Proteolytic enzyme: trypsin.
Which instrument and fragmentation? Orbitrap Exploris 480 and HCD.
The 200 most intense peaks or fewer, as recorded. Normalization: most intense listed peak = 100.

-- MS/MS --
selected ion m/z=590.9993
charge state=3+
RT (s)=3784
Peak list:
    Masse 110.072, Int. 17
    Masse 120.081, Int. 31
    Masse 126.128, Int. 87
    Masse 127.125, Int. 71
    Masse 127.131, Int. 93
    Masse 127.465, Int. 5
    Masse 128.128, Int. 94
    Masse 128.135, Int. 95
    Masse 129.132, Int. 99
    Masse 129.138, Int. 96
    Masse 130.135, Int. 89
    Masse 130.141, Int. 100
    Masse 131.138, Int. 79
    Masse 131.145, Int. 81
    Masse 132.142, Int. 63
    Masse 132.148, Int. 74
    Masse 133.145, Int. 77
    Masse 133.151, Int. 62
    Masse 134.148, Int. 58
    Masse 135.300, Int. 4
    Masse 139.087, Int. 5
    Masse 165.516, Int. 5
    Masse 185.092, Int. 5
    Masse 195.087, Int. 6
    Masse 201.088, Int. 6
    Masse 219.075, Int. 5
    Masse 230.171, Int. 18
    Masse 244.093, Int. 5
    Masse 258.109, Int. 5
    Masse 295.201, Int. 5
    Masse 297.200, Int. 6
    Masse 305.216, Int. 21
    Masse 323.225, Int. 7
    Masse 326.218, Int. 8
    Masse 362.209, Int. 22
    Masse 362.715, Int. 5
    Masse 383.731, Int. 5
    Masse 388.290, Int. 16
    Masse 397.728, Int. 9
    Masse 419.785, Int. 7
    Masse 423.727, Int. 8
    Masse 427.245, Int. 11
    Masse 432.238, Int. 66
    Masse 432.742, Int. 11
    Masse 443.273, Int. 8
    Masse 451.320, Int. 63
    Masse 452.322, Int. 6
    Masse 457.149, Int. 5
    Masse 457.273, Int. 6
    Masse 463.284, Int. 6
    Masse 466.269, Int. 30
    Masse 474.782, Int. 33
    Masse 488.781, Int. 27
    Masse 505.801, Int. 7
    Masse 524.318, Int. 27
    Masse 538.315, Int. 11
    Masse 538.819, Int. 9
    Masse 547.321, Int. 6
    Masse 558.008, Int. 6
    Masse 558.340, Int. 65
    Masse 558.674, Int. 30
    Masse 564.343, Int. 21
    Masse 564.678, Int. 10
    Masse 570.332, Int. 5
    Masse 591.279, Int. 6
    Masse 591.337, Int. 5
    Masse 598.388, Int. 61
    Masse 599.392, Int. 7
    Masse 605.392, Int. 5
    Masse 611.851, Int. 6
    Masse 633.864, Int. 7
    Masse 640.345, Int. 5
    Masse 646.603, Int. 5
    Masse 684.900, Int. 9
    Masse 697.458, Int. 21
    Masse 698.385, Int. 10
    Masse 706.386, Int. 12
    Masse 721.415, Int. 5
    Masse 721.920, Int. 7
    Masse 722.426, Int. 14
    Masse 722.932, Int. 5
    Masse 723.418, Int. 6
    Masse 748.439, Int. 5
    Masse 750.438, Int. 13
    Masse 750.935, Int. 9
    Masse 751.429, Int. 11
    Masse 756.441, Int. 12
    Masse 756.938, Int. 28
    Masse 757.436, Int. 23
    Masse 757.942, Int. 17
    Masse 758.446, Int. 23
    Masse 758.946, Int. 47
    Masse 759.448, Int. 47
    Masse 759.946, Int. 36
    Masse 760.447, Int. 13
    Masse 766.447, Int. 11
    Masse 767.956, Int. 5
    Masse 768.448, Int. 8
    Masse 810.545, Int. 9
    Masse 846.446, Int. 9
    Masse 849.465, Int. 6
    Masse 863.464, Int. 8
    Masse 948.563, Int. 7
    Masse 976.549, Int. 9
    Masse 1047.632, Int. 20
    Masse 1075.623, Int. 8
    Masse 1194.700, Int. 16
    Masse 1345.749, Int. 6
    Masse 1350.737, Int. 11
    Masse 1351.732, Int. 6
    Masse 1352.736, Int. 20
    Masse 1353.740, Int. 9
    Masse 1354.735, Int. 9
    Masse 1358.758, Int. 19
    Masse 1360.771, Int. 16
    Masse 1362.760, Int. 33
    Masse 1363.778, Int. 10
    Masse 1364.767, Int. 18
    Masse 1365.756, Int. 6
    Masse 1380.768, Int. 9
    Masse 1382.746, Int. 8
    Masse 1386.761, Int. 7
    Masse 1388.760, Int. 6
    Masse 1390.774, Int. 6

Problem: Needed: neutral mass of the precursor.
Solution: It comes to 1769.976 Da, via (m/z − 1.00728) × 3.

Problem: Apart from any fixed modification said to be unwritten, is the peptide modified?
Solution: Yes, the peptide carries a TMTpro tag on the N-terminus, phosphorylation on S5 and a TMTpro tag on K9.

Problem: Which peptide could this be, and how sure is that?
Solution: [+304.2071]-FRDAS[+79.9663]LVFK[+304.2071], 99%

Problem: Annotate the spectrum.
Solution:
  120.081 immonium F
  126.128 reporter
  127.125 reporter
  127.131 reporter
  128.128 reporter
  128.135 reporter
  129.132 reporter
  129.138 reporter
  130.135 reporter
  130.141 reporter
  131.138 reporter
  131.145 reporter
  132.142 reporter
  132.148 reporter
  133.145 reporter
  133.151 reporter
  134.148 reporter
  305.216 whole tag
  362.209 b(3)++
  362.715 b(3)++ isotope
  397.728 b(4)++
  432.238 b(5)-H3PO4++
  432.742 b(5)-H3PO4++ isotope
  451.320 y(1)
  452.322 y(1) isotope
  488.781 b(6)-H3PO4++
  538.315 b(7)-H3PO4++
  538.819 b(7)-H3PO4++ isotope
  558.340 p-H3PO4+++
  558.674 p-H3PO4+++ isotope
  598.388 y(2)
  599.392 y(2) isotope
  611.851 b(8)-H3PO4++
  697.458 y(3)
  706.386 b(3)-NH3
  723.418 b(3)
  810.545 y(4)
  863.464 b(5)-H3PO4
  976.549 b(6)-H3PO4
  1075.623 b(7)-H3PO4